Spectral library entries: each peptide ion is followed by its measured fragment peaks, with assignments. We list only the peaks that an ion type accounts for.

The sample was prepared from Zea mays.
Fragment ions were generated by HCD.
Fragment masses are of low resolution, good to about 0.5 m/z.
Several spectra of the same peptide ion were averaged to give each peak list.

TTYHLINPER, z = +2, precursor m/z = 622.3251
348.22; 5 [b3-H2O]
384.30; 13 [y3-NH3]
413.33; 4 [b7-H2O++]
475.33; 14 [a4]
628.47; 81 [y5]
724.53; 2 [y6-NH3]
741.55; 100 [y6]
742.51; 23 [y6 isotope]
843.55; 5 [b7]
878.56; 48 [y7]
879.56; 12 [y7 isotope]
1041.64; 19 [y8]
1042.64; 7 [y8 isotope]
Estimated probability: 99%

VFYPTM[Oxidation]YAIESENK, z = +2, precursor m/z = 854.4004
136.05; 68 [imm. Y]
147.10; 10 [y1]
219.19; 100 [a2]
244.20; 8 [y2-NH3]
247.16; 83 [b2]
261.20; 26 [y2]
477.29; 33 [y4]
580.33; 19 [a5]
601.54; 9 [y10++]
606.35; 33 [y5]
650.06; 72 [y11++]
719.45; 32 [y6]
731.42; 33 [y12++]
790.54; 28 [y7]
791.49; 10 [y7 isotope]
953.56; 39 [y8]
954.50; 15 [y8 isotope]
1100.59; 18 [y9]
1101.57; 10 [y9 isotope]
1201.61; 22 [y10]
1298.67; 55 [y11]
1299.64; 27 [y11 isotope]
Estimated probability: 99%